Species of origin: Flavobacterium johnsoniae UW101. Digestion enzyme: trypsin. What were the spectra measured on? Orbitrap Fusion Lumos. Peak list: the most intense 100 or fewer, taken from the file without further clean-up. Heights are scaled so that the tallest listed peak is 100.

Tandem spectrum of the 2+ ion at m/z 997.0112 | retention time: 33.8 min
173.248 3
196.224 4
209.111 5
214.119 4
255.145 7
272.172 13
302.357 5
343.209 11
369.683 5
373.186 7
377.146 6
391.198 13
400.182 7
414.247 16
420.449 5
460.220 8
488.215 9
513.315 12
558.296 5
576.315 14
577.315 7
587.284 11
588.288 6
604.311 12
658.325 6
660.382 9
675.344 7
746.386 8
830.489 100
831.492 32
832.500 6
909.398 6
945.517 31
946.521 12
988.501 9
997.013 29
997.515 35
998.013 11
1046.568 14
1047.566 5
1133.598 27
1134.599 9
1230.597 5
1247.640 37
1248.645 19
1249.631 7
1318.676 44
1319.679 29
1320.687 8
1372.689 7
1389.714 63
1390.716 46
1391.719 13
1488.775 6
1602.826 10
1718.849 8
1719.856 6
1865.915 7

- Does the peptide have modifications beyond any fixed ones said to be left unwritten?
  Yes: deamidation on N11.

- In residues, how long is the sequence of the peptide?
  It has 19 residues.

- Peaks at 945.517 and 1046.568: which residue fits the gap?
  The interval measures 101.051 and matches threonine (T), residue mass 101.048.

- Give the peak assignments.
  272.172 (y2 +PR); 343.209 (y3 +A); 414.247 (y4 +A); 513.315 (y5 +V); 660.382 (y6 +F); 830.489 (y8 +GL); 945.517 (y9 +N[+0.9840]); 1046.568 (y10 +T); 1133.598 (y11 +S); 1247.640 (y12 +N); 1318.676 (y13 +A); 1389.714 (y14 +A); 1488.775 (y15 +V); 1602.826 (y16 +N); 391.198 (b3 +KFD); 604.311 (b5 +NV); 675.344 (b6 +A); 746.386 (b7 +A); 255.145 (y2-NH3); 558.296 (y11-H2O++); 1372.689 (y14-NH3); 373.186 (b3-H2O); 488.215 (b4-NH3); 587.284 (b5-NH3); 658.325 (b6-NH3); 576.315 (a5); 988.501 (precursor-NH3++); 997.013 (precursor++); 214.119 (internal NV); 377.146 (internal FDN); 400.182 (internal DNVA); 577.315 (a5 13C); 588.288 (b5-NH3 13C); 831.492 (y8 13C); 832.500 (y8 13C2); 946.521 (y9 13C); 997.515 (precursor++ 13C); 998.013 (precursor++ 13C2); 1047.566 (y10 13C); 1134.599 (y11 13C); 1248.645 (y12 13C); 1319.679 (y13 13C); 1320.687 (y13 13C2); 1390.716 (y14 13C); 1391.719 (y14 13C2)

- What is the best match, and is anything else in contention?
  KFDNVAANSTN[+0.9840]GLFVAAPR
How sure: very high, 99%

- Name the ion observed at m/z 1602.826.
  m/z 1602.826 = y16; the last 16 residues (NVAANSTNGLFVAAPR), charge 1+.

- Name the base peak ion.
  The ion at m/z 830.489 is y8, corresponding to the last 8 residues (GLFVAAPR), charge 1+.